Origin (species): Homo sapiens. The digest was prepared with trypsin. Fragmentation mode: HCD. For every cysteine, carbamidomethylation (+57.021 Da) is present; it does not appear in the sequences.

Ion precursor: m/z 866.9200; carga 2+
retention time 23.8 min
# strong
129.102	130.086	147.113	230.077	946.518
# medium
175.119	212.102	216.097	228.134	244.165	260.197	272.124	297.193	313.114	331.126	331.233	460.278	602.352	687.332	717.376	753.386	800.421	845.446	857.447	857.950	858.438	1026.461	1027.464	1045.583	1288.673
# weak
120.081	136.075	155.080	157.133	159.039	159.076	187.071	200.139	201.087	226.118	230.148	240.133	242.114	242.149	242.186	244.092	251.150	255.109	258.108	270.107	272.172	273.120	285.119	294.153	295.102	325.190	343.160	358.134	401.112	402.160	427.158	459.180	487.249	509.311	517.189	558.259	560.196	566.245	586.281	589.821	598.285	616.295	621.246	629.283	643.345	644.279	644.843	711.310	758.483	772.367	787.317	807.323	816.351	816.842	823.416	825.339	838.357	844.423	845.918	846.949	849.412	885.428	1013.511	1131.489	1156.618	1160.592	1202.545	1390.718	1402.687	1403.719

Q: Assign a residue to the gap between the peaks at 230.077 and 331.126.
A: That is a gap of 101.049, so it matches threonine (T) (residue mass 101.048).

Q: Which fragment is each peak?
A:
- 147.113: y1
- 260.197: y2
- 331.233: y3
- 460.278: y4
- 602.352: y6
- 717.376: y7
- 946.518: y9
- 1045.583: y10
- 1288.673: y12
- 644.843: y12++
- 159.039: b1
- 230.077: b2
- 331.126: b3
- 560.196: b5
- 787.317: b7
- 1131.489: b10
- 566.245: b10++
- 1202.545: b11
- 129.102: y1-H2O
- 130.086: y1-NH3
- 242.186: y2-H2O
- 1156.618: y11-NH3
- 313.114: b3-H2O
- 427.158: b4-H2O
- 258.108: DAA internal
- 272.124: AAE internal
- 343.160: DQV internal
- 358.134: NDQ internal
- 402.160: ATND internal
- 459.180: TNDQ internal

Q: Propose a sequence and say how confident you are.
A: (+43.01)-DATNDQVTKDAAEAIK, probability 99%

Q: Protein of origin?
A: Isocitrate dehydrogenase [NADP] cytoplasmic (IDH1, O75874), residues 50 to 65.